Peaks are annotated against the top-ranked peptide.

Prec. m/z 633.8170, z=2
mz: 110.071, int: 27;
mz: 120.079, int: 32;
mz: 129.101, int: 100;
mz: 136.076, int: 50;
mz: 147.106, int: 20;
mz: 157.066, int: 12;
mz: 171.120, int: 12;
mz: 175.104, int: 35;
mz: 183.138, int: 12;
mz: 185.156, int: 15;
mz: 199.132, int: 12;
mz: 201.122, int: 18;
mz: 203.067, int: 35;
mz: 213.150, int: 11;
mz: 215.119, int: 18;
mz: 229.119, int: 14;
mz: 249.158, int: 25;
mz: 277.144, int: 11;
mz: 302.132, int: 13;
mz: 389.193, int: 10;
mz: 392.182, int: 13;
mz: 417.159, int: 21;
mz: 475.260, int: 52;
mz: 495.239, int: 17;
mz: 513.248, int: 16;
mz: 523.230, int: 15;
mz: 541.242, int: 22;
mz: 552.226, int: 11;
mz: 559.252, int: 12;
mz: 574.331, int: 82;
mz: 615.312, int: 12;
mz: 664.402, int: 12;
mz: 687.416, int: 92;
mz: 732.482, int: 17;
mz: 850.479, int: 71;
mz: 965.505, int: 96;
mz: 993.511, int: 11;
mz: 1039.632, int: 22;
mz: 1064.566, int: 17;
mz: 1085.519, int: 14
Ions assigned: 136.076 = Imm-Y | 203.067 = b2 | 302.132 = b3 | 392.182 = internal-DYL | 417.159 = b4 | 475.260 = y4 | 574.331 = y5 | 687.416 = y6 | 850.479 = y7 | 965.505 = y8 | 1064.566 = y9
Leading candidate: SDVDYLVSNVR
Estimated confidence: high, 99%
PTMs: none; Chemical formula: C54H87N15O20; Monoisotopic mass: 1265.6252 Da; Precursor mass error: -4.5 ppm; Share of listed intensity explained: 49%; Bond coverage: 6 of 10; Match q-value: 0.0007; Neutral mass: 1265.619 Da; Residues whose order the peaks leave open: S1-D2, S8-R11

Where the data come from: Peptides were generated by digestion with trypsin.